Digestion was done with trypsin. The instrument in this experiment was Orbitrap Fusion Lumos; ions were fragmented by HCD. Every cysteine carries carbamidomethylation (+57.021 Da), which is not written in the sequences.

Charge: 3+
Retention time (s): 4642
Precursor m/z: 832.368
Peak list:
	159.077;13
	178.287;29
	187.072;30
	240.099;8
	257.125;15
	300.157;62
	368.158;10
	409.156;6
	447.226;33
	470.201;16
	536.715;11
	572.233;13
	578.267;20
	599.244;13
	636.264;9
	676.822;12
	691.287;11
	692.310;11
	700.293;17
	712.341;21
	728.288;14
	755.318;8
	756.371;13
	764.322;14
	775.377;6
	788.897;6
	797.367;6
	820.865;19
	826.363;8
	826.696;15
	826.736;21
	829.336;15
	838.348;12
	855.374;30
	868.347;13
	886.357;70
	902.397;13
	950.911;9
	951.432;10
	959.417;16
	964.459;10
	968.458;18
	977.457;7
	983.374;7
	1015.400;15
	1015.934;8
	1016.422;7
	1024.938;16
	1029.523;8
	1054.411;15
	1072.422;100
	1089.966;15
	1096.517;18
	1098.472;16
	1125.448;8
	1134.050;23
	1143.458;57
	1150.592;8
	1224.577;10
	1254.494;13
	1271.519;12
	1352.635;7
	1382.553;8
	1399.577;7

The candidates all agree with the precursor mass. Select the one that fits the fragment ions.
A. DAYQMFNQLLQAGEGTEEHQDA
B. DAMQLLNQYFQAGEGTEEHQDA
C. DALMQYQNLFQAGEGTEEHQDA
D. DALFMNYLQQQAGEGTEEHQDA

Final answer: D, DALFMNYLQQQAGEGTEEHQDA.

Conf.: 99%
Peak identities: 159.077 [a2], 187.072 [b2], 257.125 [QQ internal], 300.157 [b3], 409.156 [MNY internal], 447.226 [b4], 470.201 [y4], 536.715 [y10(2+)], 572.233 [y11(2+)], 578.267 [b5], 599.244 [y5], 636.264 [y12(2+)], 691.287 [y13-H2O(2+)], 692.310 [b6], 700.293 [y13(2+)], 728.288 [y6], 755.318 [y14-H2O(2+)], 764.322 [y14(2+)], 820.865 [y15(2+)], 826.363 [parent-H2O(3+)], 826.696 [parent-NH3(3+)], 829.336 [y7], 838.348 [b7-NH3], 855.374 [b7], 868.347 [y8-H2O], 886.357 [y8], 902.397 [y16(2+)], 950.911 [y17-NH3(2+)], 951.432 [b8-NH3], 959.417 [y17(2+)], 968.458 [b8], 1015.400 [y9], 1015.934 [y18-H2O(2+)], 1016.422 [y18-NH3(2+)], 1024.938 [y18(2+)], 1054.411 [y10-H2O], 1072.422 [y10], 1089.966 [y19-NH3(2+)], 1096.517 [b9], 1098.472 [y19(2+)], 1125.448 [y11-H2O], 1143.458 [y11], 1224.577 [b10], 1254.494 [y12-NH3], 1271.519 [y12], 1352.635 [b11], 1382.553 [y13-NH3], 1399.577 [y13]